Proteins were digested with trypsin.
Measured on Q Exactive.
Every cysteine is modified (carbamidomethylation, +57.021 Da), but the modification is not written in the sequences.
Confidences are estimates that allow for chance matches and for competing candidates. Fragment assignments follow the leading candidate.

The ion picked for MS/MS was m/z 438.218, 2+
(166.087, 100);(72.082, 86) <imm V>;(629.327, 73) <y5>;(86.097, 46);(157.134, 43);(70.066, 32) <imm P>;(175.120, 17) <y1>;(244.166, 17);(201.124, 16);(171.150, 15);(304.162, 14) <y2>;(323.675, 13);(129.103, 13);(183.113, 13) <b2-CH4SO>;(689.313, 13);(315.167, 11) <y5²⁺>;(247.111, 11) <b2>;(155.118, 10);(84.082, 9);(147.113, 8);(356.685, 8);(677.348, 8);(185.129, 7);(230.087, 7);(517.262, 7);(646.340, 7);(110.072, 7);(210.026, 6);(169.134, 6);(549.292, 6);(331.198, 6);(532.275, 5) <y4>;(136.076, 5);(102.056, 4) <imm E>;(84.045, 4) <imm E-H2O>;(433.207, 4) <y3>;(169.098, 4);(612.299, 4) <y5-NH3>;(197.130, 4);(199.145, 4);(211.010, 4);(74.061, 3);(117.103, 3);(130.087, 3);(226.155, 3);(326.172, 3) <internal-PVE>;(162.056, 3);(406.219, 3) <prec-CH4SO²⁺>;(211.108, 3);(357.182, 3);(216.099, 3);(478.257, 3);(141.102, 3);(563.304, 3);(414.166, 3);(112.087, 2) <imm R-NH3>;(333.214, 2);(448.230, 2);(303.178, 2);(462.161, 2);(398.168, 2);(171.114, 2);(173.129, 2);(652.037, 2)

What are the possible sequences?
1) VM[Oxidation]PVEER - 99%

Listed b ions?
b2.

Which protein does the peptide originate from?
Chromosome 4, complete genome (FG06580.1, I1RR68, Gibberella zeae), residues 2266 to 2272.

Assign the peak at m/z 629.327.
That peak, m/z 629.327, is y5: the last 5 residues (PVEER), charge 1+.

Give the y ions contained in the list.
y1, y2, y3, y4 and y5.